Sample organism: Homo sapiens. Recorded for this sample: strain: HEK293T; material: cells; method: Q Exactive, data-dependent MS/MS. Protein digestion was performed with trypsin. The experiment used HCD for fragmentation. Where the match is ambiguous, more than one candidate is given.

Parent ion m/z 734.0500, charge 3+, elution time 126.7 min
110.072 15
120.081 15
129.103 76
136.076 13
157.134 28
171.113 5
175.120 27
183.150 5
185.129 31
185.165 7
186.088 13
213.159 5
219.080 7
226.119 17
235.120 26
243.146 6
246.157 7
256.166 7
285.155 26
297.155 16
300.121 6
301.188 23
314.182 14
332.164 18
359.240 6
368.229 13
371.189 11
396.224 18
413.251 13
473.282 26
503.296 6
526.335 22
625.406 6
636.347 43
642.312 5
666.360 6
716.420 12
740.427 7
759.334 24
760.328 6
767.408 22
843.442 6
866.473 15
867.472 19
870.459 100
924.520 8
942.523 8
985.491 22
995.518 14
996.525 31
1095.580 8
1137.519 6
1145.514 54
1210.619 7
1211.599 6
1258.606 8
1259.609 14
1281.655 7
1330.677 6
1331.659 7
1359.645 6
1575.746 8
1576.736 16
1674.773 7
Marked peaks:
175.12: y1
246.16: y2
359.24: y3
473.28: y4
636.35: y5
870.46: y7
985.49: y8
1145.51: y9
1258.61: y10
1359.65: y11
1575.75: y13
1674.77: y14
243.15: b2
314.18: b3
413.25: b4
526.34: b5
625.41: b6
740.43: b7
942.52: b9
1330.68: b12
226.12: b2-NH3
297.16: b3-NH3
396.22: b4-NH3
924.52: b9-H2O
157.13: int. LA-CO
171.11: int. AV
185.13: int. LA
185.17: int. VI-CO
186.09: int. NA
213.16: int. VI
235.12: int. PH
285.16: int. NAV
110.07: immonium H
136.08: immonium Y
Call: KNAVIVDTTIC[+57.0215]DPHYNLAR
Est. probability: 90%
Modified residues: carbamidomethylation on C11
Monoisotopic mass: 2199.1106 Da
Precursor mass error: +8.0 ppm
Bond coverage: 16 of 18
Taxon: Homo sapiens
Precursor neutral mass: 2199.128 Da
Residues whose order the peaks leave open: K1-N2, P13-H14